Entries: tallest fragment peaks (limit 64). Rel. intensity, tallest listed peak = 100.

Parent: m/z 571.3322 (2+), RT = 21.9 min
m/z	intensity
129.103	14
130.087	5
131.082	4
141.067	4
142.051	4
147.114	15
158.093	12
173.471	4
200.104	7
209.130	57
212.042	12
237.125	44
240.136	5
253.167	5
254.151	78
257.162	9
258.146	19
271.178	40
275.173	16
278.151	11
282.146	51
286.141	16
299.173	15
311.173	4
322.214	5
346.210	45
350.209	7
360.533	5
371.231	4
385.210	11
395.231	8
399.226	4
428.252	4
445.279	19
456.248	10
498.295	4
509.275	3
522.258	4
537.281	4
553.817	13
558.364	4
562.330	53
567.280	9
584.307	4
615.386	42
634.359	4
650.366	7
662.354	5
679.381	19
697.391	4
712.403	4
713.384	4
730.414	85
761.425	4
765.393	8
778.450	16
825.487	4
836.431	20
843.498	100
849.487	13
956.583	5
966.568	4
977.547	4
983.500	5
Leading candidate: (cam)-QIIDGLVAQK
Certainty: favoured
Other contenders: none
Observed mass: 1140.650 Da
Ion assignments:
* 843.498 = y8
* 730.414 = y7
* 562.330 = precursor-H2O(2+)
* 282.146 = b2-NH3
* 346.210 = y3
* 615.386 = y6
* 271.178 = a2
* 258.146 = y2-NH3
* 679.381 = b6-H2O
* 445.279 = y4
* 286.141 = IDG internal
* 275.173 = y2
* 778.450 = b7-H2O
* 299.173 = b2
* 147.114 = y1
* 129.103 = y1-H2O
* 849.487 = b8-H2O
* 158.093 = a1
* 385.210 = DGLV internal
* 257.162 = y2-H2O
* 567.280 = b5-NH3
* 395.231 = b3-NH3
* 200.104 = AQ internal
* 130.087 = y1-NH3
* 956.583 = y9
* 399.226 = IIDG internal
* 558.364 = y5
* 977.547 = b9-H2O
* 428.252 = y4-NH3
* 584.307 = b5
* 825.487 = y8-H2O
* 713.384 = y7-NH3
* 697.391 = b6
* 712.403 = y7-H2O
* 509.275 = b4-H2O

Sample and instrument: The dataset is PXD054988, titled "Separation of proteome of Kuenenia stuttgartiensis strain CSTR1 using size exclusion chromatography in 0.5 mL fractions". Sample from Candidatus Kuenenia stuttgartensis. Experimental condition: run type: fraction series; strain: CSTR1; material: cell extract; extract: size exclusion fraction F18 (0.5 mL); fraction: F18. The protease here was trypsin. Instrument = Orbitrap Fusion; fragmentation = HCD.